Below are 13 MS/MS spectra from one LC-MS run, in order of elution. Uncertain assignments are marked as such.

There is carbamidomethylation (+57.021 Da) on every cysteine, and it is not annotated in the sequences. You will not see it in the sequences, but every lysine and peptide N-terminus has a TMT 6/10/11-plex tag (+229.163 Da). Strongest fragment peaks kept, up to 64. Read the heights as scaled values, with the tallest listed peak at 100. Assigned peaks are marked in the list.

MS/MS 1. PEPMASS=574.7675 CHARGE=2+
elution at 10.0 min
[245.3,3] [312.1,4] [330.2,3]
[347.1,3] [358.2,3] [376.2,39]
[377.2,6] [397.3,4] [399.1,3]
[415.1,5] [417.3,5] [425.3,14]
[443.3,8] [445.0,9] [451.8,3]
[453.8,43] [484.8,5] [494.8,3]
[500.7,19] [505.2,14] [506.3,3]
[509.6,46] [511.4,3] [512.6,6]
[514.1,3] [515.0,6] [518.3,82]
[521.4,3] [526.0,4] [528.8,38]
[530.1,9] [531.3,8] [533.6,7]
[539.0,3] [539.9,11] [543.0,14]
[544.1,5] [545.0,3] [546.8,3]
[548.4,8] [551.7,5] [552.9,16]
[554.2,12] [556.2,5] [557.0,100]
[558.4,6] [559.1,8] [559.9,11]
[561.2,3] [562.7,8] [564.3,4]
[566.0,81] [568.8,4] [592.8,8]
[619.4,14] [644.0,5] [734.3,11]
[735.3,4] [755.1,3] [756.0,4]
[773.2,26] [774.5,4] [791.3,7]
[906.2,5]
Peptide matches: no peptide assigned

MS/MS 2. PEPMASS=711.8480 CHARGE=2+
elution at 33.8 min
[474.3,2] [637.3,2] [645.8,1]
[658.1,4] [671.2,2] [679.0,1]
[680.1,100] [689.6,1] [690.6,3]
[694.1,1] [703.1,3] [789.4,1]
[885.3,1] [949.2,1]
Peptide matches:
1. M[+15.9949]QEWETTPR	strong

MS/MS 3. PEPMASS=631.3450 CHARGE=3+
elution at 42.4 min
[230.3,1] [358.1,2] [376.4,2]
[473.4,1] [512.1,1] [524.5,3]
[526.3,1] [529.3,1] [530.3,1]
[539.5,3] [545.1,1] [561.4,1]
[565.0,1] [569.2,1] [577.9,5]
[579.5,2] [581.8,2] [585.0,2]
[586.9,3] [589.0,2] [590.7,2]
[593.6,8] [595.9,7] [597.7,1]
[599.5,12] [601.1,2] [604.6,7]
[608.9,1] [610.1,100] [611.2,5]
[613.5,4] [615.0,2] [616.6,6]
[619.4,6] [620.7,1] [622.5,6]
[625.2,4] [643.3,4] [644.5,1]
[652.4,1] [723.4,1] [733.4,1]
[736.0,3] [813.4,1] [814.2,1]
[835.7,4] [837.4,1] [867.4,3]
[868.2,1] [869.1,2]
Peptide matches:
1. QVADQM[+15.9949]WQAGKR	strong

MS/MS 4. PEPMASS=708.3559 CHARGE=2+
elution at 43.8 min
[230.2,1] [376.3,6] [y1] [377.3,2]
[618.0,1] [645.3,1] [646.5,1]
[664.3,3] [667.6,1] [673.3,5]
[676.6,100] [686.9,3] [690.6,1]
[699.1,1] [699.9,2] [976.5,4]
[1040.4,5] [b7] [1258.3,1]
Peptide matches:
1. FM[+15.9949]CSGPDK	strong

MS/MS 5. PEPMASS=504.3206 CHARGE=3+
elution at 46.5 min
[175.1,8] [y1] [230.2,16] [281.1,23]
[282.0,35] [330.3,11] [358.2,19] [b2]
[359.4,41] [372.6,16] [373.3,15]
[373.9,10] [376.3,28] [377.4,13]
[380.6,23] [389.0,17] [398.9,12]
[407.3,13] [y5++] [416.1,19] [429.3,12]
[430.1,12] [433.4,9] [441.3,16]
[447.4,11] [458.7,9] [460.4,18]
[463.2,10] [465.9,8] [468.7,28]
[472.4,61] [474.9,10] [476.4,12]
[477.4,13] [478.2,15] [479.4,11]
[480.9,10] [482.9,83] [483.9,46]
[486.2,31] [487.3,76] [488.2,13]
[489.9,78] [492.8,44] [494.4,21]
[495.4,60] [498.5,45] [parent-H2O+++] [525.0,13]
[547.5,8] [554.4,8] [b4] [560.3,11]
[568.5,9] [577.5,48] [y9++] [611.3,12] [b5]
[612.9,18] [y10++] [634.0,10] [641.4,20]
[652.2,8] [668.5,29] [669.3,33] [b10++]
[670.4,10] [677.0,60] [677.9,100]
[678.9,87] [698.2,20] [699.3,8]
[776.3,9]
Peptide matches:
1. GAPVGSPALKR	strong

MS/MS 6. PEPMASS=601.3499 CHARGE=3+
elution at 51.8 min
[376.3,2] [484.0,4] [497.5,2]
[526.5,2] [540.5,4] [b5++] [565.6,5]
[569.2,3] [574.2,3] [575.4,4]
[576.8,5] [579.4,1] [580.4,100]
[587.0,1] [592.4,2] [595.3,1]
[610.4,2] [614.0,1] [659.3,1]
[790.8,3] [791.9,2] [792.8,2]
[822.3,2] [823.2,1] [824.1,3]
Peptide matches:
1. KYSEIM[+15.9949]AEK	strong

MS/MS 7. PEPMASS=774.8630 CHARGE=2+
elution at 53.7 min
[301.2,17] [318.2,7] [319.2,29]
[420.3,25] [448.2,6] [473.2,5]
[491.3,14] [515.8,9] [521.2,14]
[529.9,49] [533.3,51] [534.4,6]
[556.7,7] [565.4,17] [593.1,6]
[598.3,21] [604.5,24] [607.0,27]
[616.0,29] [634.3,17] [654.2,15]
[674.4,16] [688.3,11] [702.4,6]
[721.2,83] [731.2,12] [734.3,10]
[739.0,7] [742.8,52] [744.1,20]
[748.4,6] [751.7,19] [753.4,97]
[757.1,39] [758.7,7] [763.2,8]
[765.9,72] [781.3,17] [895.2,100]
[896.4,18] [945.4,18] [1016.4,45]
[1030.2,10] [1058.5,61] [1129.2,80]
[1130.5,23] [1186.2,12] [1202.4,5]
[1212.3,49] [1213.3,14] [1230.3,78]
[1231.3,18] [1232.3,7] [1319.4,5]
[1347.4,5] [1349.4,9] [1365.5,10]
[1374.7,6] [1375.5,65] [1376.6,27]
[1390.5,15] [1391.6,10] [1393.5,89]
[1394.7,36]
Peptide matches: no confident match

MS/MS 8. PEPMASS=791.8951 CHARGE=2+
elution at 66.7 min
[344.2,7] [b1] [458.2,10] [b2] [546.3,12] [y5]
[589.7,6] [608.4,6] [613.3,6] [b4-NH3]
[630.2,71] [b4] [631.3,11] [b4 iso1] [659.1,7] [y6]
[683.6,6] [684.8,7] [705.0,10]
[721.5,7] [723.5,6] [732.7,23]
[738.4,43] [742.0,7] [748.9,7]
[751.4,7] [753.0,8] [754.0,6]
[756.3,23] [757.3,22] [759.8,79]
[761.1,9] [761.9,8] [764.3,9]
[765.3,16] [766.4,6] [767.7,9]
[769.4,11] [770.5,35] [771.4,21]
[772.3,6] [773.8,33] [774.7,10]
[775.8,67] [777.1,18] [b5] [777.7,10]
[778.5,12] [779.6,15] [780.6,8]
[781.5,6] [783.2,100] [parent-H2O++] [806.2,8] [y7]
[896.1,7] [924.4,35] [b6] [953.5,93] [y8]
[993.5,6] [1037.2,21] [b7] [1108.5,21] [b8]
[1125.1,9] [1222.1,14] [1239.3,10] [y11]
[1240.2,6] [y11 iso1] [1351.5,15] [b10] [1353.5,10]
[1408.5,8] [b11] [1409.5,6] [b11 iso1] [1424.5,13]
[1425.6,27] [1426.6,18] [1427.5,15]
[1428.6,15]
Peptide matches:
1. NNGDFFIANEGR	very strong

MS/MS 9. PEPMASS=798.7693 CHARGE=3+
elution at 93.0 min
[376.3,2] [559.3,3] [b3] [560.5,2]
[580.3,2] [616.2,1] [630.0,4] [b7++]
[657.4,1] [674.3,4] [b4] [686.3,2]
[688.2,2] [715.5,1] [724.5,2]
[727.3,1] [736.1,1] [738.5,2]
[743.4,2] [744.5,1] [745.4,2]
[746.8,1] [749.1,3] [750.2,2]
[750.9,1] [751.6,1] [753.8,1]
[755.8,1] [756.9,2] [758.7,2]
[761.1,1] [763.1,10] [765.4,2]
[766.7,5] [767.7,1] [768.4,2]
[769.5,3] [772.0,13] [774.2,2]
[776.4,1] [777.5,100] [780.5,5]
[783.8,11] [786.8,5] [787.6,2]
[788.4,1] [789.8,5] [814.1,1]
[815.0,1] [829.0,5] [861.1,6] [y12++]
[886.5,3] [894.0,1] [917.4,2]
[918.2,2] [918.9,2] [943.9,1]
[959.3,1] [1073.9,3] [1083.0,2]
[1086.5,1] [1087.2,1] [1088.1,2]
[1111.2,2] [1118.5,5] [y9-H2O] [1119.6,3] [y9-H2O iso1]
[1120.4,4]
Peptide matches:
1. TLDDKQVLQQCM[+15.9949]ATLR	strong

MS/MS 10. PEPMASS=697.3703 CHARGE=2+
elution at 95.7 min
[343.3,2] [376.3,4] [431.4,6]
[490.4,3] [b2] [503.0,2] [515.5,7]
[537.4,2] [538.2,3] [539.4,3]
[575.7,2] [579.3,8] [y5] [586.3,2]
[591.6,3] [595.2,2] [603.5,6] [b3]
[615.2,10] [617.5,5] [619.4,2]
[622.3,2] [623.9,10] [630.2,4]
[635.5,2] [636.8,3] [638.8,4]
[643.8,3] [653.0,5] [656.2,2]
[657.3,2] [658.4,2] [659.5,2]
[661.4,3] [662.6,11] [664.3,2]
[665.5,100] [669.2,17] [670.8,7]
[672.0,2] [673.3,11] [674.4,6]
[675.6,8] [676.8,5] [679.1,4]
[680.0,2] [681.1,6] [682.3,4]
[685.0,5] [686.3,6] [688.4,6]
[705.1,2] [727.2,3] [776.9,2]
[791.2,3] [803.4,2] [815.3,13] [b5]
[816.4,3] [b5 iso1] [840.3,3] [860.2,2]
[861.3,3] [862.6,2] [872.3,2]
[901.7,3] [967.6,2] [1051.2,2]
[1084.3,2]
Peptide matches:
1. LFLPDGM[+15.9949]EAR	strong

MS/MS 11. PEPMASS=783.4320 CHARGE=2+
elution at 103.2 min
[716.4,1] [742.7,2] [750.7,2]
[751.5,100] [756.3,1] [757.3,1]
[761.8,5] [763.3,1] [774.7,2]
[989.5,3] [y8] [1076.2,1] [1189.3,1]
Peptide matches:
1. M[+15.9949]LSPEQTVIFR	strong

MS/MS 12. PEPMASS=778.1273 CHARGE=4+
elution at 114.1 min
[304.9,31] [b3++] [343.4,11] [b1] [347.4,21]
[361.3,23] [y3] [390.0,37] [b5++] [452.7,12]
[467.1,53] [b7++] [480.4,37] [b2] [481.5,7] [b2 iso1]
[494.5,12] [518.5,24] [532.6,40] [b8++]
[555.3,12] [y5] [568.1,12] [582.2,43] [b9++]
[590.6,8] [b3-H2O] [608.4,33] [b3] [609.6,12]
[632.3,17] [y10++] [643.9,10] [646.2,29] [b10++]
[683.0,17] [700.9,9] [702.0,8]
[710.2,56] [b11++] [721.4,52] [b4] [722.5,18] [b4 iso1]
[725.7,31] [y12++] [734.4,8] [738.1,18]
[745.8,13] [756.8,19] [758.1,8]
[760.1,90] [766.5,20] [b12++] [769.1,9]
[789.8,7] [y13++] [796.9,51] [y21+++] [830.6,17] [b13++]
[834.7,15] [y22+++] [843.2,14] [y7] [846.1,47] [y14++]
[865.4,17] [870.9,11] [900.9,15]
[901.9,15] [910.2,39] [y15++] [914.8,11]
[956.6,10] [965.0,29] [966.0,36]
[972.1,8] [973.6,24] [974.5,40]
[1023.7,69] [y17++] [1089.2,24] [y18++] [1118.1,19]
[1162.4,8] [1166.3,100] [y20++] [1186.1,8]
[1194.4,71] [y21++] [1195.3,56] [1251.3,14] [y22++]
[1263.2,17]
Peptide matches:
1. IHQIGPGMVQQIQSVCMECQGHGER at M+1	strong

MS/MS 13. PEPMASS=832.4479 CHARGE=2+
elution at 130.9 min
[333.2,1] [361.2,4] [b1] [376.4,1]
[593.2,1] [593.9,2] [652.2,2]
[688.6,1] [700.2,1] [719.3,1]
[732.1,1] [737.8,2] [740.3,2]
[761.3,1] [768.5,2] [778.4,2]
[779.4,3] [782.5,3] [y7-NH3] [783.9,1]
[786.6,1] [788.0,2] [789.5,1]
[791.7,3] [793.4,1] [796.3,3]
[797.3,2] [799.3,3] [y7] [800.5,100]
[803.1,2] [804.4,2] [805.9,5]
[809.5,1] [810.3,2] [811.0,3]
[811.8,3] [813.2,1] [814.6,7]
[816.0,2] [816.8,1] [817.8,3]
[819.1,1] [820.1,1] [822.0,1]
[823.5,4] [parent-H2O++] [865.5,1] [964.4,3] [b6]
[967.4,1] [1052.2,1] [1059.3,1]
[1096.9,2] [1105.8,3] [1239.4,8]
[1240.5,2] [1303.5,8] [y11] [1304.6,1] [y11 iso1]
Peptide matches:
1. MPM[+15.9949]FIVNTNVPR	strong

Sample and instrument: organism=Homo sapiens. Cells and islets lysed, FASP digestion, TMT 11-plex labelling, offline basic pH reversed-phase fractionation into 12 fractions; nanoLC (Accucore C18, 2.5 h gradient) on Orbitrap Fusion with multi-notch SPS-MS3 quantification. Recorded for this sample: run type: fraction series; material: hiPSC-derived pancreatic endocrine cells and adult pancreatic islets (mixed in TMT pool); extract: basic pH reversed-phase peptide fraction. Digested with trypsin. Instrument used: Orbitrap Fusion. Fragmentation used: CID. The fragment scans are low resolution (about ±0.5 m/z).